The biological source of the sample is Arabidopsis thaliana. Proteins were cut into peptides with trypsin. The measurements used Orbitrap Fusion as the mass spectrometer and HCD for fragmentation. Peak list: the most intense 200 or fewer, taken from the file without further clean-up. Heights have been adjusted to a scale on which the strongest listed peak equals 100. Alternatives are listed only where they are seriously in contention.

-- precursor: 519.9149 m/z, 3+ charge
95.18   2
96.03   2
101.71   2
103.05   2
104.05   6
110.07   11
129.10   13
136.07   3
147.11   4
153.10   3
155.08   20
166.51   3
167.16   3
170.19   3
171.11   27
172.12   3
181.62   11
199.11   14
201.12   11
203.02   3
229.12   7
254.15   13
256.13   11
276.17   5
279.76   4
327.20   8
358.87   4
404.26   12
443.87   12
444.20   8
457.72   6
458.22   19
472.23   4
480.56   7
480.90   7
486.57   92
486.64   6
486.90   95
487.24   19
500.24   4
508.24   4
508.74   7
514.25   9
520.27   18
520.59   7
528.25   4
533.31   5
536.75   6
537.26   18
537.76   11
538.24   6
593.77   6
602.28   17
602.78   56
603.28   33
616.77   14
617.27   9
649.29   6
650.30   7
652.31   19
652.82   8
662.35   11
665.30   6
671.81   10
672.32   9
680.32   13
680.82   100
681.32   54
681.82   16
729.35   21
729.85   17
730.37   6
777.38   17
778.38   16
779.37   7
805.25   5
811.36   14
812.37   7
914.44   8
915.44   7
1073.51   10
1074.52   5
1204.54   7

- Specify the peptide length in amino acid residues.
  The peptide is 14 residues long.

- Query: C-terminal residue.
  K = lysine.

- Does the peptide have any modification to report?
  None to report.

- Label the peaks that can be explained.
  171.11 = a2, 602.28 = y10^2, 777.38 = y6, 778.38 = y6 isotope, 199.11 = b2, 680.32 = y12^2, 129.10 = y1-H2O, 254.15 = PGV internal, 404.26 = y3, 662.35 = y5, 256.13 = b3, 110.07 = imm H, 671.81 = y12-NH3^2, 672.32 = y12-NH3^2 isotope, 514.25 = precursor-NH3^3, 914.44 = y7, 779.37 = precursor^2, 915.44 = y7 isotope, 457.72 = y7^2, 536.75 = y9^2, 104.05 = imm M, 533.31 = y4, 147.11 = y1, 508.24 = y8^2, 172.12 = a2 isotope

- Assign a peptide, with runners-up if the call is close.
  TPGVMGTHDEETRK, 0.99

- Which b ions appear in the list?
  b2 and b3.